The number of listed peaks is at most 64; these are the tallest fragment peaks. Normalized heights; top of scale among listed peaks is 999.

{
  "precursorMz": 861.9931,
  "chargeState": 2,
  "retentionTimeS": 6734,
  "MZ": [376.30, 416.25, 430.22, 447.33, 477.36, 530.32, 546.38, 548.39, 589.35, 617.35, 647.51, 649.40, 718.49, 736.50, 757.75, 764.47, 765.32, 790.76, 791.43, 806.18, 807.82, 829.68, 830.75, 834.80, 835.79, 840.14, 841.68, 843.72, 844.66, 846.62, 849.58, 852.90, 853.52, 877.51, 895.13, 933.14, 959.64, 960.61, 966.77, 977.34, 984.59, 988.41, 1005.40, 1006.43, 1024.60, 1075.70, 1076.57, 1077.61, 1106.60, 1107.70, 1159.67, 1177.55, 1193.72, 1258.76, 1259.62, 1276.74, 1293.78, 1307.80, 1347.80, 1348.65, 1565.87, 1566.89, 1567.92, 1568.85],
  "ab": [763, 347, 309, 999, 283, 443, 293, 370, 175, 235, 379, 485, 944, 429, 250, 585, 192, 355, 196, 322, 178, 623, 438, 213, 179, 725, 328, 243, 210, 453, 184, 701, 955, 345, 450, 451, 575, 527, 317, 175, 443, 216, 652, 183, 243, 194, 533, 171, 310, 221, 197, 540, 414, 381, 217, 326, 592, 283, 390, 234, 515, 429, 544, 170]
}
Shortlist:
1) (tmt)-GENSFLQATVAK(tmt) (0.99)
Calculated mass: 1721.9718 Da
Intensity explained: 47%
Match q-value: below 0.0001
Order not fixed by the main ion series: G1-E2
Explained peaks:
376.30,y1
416.25,b2
447.33,y2
530.32,b3
546.38,y3
589.35,a4
617.35,b4
647.51,y4
718.49,y5
764.47,b5
765.32,b5 13C
846.62,y6
852.90,parent-18(2+)
877.51,b6
959.64,y7
1005.40,b7
1006.43,b7 13C
1076.57,b8
1077.61,b8 13C
1106.60,y8
1107.70,y8 13C
1159.67,b9-18
1177.55,b9
1193.72,y9
1276.74,b10
1307.80,y10
1347.80,b11
1348.65,b11 13C

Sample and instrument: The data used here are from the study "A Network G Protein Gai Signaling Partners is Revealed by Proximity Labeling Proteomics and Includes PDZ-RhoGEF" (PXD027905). Species of origin: Homo sapiens. The proteins were cleaved with trypsin. Data were collected with CID fragmentation on Orbitrap Fusion. Fragment m/z values are accurate only to about 0.5.